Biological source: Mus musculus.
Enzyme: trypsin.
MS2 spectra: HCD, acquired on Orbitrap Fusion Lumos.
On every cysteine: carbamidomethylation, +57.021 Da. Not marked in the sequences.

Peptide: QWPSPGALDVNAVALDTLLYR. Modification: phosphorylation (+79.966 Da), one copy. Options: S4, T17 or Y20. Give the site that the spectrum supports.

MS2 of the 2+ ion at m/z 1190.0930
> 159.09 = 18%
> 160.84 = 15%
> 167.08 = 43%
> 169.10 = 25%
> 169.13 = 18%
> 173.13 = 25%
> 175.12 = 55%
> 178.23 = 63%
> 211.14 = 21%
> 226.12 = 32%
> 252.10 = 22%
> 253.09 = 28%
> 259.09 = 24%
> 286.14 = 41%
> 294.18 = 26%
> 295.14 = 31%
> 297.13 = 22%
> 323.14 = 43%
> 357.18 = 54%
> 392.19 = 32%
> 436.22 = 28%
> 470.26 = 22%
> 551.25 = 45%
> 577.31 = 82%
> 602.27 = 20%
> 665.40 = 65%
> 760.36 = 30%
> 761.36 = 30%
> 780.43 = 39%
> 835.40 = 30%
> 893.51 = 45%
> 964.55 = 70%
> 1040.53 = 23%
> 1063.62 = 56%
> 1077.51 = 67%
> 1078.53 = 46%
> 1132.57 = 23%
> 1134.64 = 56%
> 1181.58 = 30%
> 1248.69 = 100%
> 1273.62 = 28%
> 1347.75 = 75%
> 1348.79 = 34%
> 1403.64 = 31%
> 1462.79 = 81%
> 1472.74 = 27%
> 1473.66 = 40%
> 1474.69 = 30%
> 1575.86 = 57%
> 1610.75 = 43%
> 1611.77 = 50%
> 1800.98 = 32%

The evidence from y11 at 1248.69, y12 at 1347.75 and y13 at 1462.79 fits S4 and not T17. ion(s): y11 at 1248.69, y12 at 1347.75 and y13 at 1462.79 | fits: S4 | does not fit: Y20. The modification sits at S4, so the peptide is QWPS(ph)PGALDVNAVALDTLLYR.

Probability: 99%
Interpreted peaks: 1248.69: y11, 1462.79: y13, 1347.75: y12, 964.55: y8, 665.40: y5, 1575.86: y14, 1134.64: y10, 1063.62: y9, 175.12: y1, 893.51: y7, 780.43: y6, 1800.98: y17, 226.12: int. PGA, 1181.58: precursor-NH3++, 297.13: b2-H2O, 159.09: imm W